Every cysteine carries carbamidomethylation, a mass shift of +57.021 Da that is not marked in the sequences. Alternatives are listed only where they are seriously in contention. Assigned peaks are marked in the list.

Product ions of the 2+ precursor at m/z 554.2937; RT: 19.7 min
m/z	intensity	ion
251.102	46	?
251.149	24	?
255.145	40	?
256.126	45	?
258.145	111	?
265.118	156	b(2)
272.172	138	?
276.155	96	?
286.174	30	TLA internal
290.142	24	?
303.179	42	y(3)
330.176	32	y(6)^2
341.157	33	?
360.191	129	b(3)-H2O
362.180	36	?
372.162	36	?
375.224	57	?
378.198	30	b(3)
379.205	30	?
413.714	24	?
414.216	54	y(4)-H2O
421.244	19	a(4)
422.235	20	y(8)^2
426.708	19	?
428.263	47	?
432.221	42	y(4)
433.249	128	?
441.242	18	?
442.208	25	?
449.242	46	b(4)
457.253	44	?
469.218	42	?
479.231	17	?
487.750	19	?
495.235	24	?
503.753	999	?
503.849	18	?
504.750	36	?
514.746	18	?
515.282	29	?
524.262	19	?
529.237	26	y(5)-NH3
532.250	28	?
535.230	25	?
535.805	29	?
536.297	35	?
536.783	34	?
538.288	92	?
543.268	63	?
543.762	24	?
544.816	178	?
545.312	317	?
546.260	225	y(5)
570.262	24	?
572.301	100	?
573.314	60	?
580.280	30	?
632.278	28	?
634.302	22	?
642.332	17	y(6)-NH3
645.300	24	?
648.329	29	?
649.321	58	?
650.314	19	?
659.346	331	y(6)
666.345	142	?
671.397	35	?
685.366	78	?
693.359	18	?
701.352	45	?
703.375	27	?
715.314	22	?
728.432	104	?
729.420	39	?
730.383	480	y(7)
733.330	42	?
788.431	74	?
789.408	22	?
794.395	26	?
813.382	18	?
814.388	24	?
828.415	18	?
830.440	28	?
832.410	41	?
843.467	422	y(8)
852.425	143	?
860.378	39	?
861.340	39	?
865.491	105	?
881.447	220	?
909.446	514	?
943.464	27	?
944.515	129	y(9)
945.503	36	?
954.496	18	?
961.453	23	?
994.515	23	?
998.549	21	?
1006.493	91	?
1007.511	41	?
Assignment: YTLAINEGAR
Confidence: high, 99%
Molecular formula: C48H78N14O16 | Precursor error: +0.7 ppm | Protein: Lipoxygenase family protein (MXAN_1744, Q1DBH9) | Position in protein: 401-410 | Measured neutral mass: 1106.573 Da | Order not shown by the fragments: G8-R10
Likely co-fragmented peptide: TPGWQYVEK (2+), giving y(2) 276.155, y(3) 375.224, b(4) 442.208, y(4) 538.288, y(5) 666.345, b(6) 733.330, y(6) 852.425, y(7) 909.446, y(8) 1006.493

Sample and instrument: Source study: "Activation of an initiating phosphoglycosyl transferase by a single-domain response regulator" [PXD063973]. Organism(s): Myxococcus xanthus DK 1622. Cells grown exponentially in 1% CTT broth; whole-cell SLS lysis, trypsin digest and DIA, or biotin labelling, streptavidin pull-down and on-bead digest with DDA; nanoLC C18, Orbitrap Exploris 480, HCD. The sample: strain: DK1622 background; material: cells. Cleaved with trypsin. Which instrument and fragmentation? Orbitrap Exploris 480 and HCD.